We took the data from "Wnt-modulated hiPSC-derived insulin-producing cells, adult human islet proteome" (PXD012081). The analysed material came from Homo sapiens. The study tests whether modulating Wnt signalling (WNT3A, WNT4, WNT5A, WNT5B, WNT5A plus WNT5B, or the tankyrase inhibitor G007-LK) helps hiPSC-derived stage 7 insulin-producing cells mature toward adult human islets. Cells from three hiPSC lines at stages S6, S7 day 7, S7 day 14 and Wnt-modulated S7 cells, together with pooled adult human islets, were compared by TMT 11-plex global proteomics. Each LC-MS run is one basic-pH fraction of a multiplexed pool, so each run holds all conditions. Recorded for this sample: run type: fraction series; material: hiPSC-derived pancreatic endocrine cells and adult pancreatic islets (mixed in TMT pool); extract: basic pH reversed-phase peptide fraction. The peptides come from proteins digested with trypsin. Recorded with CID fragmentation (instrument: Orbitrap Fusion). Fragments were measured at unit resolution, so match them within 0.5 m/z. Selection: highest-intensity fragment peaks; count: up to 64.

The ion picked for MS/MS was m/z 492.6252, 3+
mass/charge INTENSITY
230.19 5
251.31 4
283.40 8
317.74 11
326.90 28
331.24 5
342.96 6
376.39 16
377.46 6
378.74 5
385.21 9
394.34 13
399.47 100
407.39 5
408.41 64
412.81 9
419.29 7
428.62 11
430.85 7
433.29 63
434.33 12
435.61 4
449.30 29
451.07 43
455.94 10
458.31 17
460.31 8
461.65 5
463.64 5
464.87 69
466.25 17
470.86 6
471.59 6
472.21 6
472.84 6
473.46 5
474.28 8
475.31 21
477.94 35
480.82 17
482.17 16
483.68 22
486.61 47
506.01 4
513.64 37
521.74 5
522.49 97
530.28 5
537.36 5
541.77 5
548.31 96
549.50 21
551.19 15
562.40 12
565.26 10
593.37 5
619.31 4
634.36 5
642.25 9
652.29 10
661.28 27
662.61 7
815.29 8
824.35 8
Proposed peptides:
1) (+229.16)-VHVSYLDGK(+229.16) - near certain, 99%
PTMs: a TMT 6/10/11-plex tag on the N-terminus and a TMT 6/10/11-plex tag on K9
Formula: C62[13C]8H112N14[15N]2O18
Theoretical neutral mass: 1474.8550 Da
Error: -0.8 ppm
Share of listed intensity explained: 53%
Backbone bonds with an ion: 7 of 8
Residues the ladder does not order: V1-H2
Fragment ions: 376.39 (y1); 433.29 (y2); 548.31 (y3); 661.28 (y4); 331.24 (y4++); 412.81 (y5++); 506.01 (y7++); 466.25 (b2); 283.40 (b3++); 652.29 (b4); 326.90 (b4++); 408.41 (b5++); 464.87 (b6++); 522.49 (b7++); 530.28 (y3-H2O); 634.36 (b4-H2O); 317.74 (b4-H2O++); 537.36 (a3); 565.26 (b3 or y8-H2O++); 486.61 (parent-H2O+++); 377.46 (y1 iso1); 434.33 (y2 iso1); 549.50 (y3 iso1)